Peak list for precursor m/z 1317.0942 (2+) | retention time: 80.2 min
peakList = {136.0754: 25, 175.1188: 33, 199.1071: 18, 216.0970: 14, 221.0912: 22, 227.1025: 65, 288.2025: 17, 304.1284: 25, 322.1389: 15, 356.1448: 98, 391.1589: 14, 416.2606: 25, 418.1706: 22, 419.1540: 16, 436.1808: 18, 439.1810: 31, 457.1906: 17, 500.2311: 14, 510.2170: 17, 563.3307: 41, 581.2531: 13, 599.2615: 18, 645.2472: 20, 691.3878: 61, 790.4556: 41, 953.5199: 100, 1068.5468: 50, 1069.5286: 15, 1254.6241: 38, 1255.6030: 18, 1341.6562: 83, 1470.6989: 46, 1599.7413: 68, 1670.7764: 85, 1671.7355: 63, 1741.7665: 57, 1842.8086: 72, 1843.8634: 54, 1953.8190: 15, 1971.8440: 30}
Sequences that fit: {"YGTNPEETAAEESWDYVQFQLR": "near certain, 99%"}
Modifications: none
Formula: C117H165N29O41
Calculated monoisotopic mass: 2632.1718 Da
Intensity explained: 72%
Backbone bonds with an ion: 16 of 21
Source protein: Leukocyte antigen CD37 (CD37, P11049)
Observed mass: 2632.174 Da
Identified fragments:
953.5199: y7
356.1448: int PEE
1670.7764: y13
1341.6562: y10
1599.7413: y12
227.1025: int PE
691.3878: y5
1068.5468: y8
1470.6989: y11
563.3307: y4
790.4556: y6
1254.6241: y9
175.1188: y1
304.1284: b3-H2O
416.2606: y3
136.0754: immonium Y
418.1706: b4-H2O
221.0912: b2
645.2472: b6-NH3
199.1071: int PE-CO
599.2615: int PEETAA
436.1808: b4
288.2025: y2
457.1906: int PEET
419.1540: b4-NH3
322.1389: b3
216.0970: int TN

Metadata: Organism of origin: Homo sapiens. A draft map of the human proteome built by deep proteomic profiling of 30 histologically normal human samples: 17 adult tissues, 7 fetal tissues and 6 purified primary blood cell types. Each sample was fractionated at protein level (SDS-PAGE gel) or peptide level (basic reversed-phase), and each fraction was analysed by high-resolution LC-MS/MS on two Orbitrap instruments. The sample: clinical group: histologically normal; time: adult; material: B cells; extract: basic reversed-phase peptide fractionation; method: basic reversed-phase fractionation, LTQ Orbitrap Elite; fraction: 10. The proteins were cleaved with trypsin. Fragmentation technique: HCD.